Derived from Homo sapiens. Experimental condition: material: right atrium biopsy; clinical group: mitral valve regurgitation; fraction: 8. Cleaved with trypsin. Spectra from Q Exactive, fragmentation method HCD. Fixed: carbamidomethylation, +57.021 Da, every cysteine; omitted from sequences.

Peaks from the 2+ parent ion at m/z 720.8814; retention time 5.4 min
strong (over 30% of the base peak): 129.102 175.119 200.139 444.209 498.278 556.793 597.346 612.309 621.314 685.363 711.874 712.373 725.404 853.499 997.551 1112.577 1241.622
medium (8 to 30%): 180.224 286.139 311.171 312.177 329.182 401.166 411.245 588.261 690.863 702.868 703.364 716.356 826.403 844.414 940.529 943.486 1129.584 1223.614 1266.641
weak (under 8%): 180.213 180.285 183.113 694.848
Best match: AKEDGSKQVSVHR, 99%
Modifications: none
Bond coverage: 12 of 12
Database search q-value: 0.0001
From protein: Mitochondrial import inner membrane translocase subunit Tim21 (TIMM21, Q9BVV7)
Taxon: Homo sapiens
Stretches of unproven order: none
Assignments: 175.12 (y1); 183.11 (b2-NH3); 200.14 (b2); 311.17 (b3-H2O); 312.18 (y2); 329.18 (b3); 411.25 (y3); 444.21 (b4); 498.28 (y4); 556.79 (y10++); 588.26 (b6); 597.35 (y5); 612.31 (y11-H2O++); 621.31 (y11++); 685.36 (y12++); 711.87 (p-H2O++); 712.37 (p-NH3++); 716.36 (b7); 725.40 (y6); 826.40 (b8-H2O); 844.41 (b8); 853.50 (y7); 940.53 (y8); 943.49 (b9); 997.55 (y9); 1112.58 (y10); 1129.58 (b11); 1223.61 (y11-H2O); 1241.62 (y11); 1266.64 (b12)